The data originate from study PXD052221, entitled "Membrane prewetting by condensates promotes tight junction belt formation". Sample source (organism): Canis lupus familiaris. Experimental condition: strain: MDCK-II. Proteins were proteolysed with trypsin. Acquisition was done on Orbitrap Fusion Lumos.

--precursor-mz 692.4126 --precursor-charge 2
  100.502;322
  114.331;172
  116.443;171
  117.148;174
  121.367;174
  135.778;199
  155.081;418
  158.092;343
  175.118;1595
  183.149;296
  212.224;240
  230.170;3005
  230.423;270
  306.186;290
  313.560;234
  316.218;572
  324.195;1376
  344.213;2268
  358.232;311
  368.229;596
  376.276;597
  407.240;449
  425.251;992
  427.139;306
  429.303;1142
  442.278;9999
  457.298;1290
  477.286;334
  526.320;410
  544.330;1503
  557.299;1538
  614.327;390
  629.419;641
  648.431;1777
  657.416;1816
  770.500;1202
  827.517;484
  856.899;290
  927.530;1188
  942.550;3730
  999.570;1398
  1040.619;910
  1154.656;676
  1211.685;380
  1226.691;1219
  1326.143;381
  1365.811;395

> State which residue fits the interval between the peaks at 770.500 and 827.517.
For a gap of 57.017, the match is glycine (G), with residue mass 57.021.

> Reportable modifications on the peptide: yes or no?
Yep: a TMT 6/10/11-plex tag on the N-terminus.

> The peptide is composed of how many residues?
The peptide has 11 residues.

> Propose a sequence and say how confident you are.
(tmt)-NISLLGDGPLR - 0.99

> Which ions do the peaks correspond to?
175.12,y1 +R
442.28,y4 +GPL
557.30,y5 +D
614.33,y6 +G
927.53,y9 +SLL
1040.62,y10 +I
344.21,b1 +(tmt)-N
457.30,b2 +I
544.33,b3 +S
657.42,b4 +L
770.50,b5 +L
827.52,b6 +G
942.55,b7 +D
999.57,b8 +G
158.09,y1-NH3
368.23,y3-NH3
425.25,y4-NH3
526.32,b3-H2O
316.22,a1
429.30,a2
629.42,a4
155.08,GP internal
230.17,intact tag

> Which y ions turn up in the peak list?
y1, y4, y5, y6, y9 and y10.

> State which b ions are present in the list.
b1, b2, b3, b4, b5, b6, b7 and b8.

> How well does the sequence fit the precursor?
The theoretical value, m/z 692.4115, yields a relative error of +1.6 ppm.